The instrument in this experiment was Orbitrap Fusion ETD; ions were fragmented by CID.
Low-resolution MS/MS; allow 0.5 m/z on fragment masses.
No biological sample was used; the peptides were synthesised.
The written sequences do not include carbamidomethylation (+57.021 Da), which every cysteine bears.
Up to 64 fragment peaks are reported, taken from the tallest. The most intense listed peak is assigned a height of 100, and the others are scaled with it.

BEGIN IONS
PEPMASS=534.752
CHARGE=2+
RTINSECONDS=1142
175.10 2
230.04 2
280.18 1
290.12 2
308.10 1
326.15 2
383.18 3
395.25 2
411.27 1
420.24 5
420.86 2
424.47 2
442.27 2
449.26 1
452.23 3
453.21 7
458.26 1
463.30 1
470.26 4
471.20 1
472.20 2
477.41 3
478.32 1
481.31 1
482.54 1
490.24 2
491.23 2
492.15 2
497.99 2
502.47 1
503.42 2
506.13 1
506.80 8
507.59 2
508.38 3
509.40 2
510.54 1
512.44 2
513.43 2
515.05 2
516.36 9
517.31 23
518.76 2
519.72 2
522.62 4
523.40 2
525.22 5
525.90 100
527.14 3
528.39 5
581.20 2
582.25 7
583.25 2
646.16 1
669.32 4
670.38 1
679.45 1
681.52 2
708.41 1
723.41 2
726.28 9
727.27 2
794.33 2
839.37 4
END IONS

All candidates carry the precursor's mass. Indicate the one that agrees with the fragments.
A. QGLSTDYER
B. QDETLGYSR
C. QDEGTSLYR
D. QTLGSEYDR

Answer: D, QTLGSEYDR.

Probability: 99%
Peaks accounted for: y2 = 290.12, b4-NH3 = 383.18, y7^2 = 420.24, y3 = 453.21, b5-NH3 = 470.26, b5-NH3 iso1 = 471.20, precursor-H2O^2 = 525.90, y4 = 582.25, y4 iso1 = 583.25, y5 = 669.32, y5 iso1 = 670.38, y6 = 726.28, y6 iso1 = 727.27, y7 = 839.37